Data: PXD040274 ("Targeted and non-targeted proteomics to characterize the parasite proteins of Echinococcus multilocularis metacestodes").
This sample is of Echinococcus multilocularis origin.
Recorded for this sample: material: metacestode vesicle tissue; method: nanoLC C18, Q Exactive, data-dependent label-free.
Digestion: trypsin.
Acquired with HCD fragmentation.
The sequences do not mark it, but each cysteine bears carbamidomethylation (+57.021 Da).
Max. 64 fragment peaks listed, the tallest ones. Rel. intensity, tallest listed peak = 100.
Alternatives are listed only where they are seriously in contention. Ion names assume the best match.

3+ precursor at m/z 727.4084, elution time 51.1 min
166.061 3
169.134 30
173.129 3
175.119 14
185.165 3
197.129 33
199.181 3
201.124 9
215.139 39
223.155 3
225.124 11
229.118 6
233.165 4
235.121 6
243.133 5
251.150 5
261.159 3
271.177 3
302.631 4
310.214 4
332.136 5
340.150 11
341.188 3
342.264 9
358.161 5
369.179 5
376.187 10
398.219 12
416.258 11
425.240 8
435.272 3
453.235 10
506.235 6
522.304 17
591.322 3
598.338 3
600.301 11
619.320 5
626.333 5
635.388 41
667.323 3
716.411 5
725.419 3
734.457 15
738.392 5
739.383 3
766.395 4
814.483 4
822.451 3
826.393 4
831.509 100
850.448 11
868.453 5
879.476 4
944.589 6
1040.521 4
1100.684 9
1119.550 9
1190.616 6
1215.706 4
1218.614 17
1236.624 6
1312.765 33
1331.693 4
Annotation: 169.134 (int PV-CO), 173.129 (int LS-CO), 175.119 (y1), 197.129 (int PV), 201.124 (int LS), 215.139 (a2), 223.155 (int IH-CO), 225.124 (b2-H2O), 229.118 (int LD), 233.165 (int IF-CO), 235.121 (int HP), 243.133 (b2), 251.150 (int IH), 261.159 (int IF), 271.177 (y2-NH3), 310.214 (int VIP), 340.150 (b3-H2O), 358.161 (b3), 369.179 (int PDGV), 376.187 (int DIF), 398.219 (int FIH), 416.258 (y7 2+), 435.272 (y3), 453.235 (b4-H2O), 522.304 (y4), 600.301 (b5-H2O), 635.388 (y5), 716.411 (y13-H2O 2+), 725.419 (y13 2+), 734.457 (y6), 814.483 (y7-NH3), 831.509 (y7), 850.448 (b7-H2O), 868.453 (b7), 944.589 (y8), 1100.684 (y10), 1119.550 (b10-H2O), 1215.706 (y11), 1218.614 (b11-H2O), 1236.624 (b11), 1312.765 (y12), 1331.693 (b12-H2O)
Matches:
- ELDIFIHPDGVIPVLSFLR (prob. 99%)
PTMs: none
Chemical formula: C104H162N24O27
Theoretical neutral mass: 2179.2041 Da
Precursor mass error: -0.3 ppm
Bond coverage: 13 of 18
Organism: Echinococcus multilocularis